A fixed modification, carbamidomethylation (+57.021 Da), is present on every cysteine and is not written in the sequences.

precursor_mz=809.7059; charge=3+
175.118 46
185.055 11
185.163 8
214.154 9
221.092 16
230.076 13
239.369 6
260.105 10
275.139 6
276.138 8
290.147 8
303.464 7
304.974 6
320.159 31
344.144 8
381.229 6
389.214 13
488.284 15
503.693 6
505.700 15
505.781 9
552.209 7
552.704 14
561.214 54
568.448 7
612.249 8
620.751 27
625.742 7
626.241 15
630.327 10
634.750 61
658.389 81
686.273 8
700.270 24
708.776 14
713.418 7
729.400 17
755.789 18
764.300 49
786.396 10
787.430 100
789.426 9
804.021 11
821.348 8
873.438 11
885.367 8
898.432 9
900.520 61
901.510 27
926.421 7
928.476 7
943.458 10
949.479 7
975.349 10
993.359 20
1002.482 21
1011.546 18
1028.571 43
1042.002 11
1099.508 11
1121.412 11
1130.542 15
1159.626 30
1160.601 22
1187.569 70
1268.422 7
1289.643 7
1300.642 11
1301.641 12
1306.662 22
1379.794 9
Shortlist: {"DNDDATHSHQFMQIEGLVVDR": 0.99}
Mods: none | Elemental formula: C101H155N31O37S | Monoisotopic mass: 2426.0921 Da | Explained intensity: 62% | Backbone bonds with an ion: 15 of 20 | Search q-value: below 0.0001 | Stretches of unproven order: D1-N2, D4-T6, H7-S8, G16-L17
Fragment ions:
- 175.118: y1
- 230.076: b2
- 260.105: int MQ
- 290.147: y2
- 389.214: y3
- 488.284: y4
- 505.781: y9-H2O^2
- 552.209: b10-H2O^2
- 552.704: b10-NH3^2
- 561.214: b10^2
- 625.742: b11-H2O^2
- 626.241: b11-NH3^2
- 634.750: b11^2
- 658.389: y6
- 700.270: b12^2
- 755.789: b13-NH3^2
- 764.300: b13^2
- 786.396: y13^2
- 787.430: y7
- 804.021: precursor-NH3^3
- 885.367: b15^2
- 898.432: y15^2
- 900.520: y8
- 975.349: b9-H2O
- 993.359: b9
- 1011.546: y9-NH3
- 1028.571: y9
- 1042.002: y18^2
- 1099.508: y19^2
- 1121.412: b10
- 1159.626: y10
- 1289.643: y11-NH3
- 1306.662: y11

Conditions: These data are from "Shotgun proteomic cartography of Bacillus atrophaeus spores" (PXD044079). organism=Bacillus atrophaeus ATCC 9372. Sample details: strain: ATCC 9372; material: spores; extract: SDS-PAGE single band, trypsin digest. Protease used: trypsin. Source instrument: Q Exactive HF.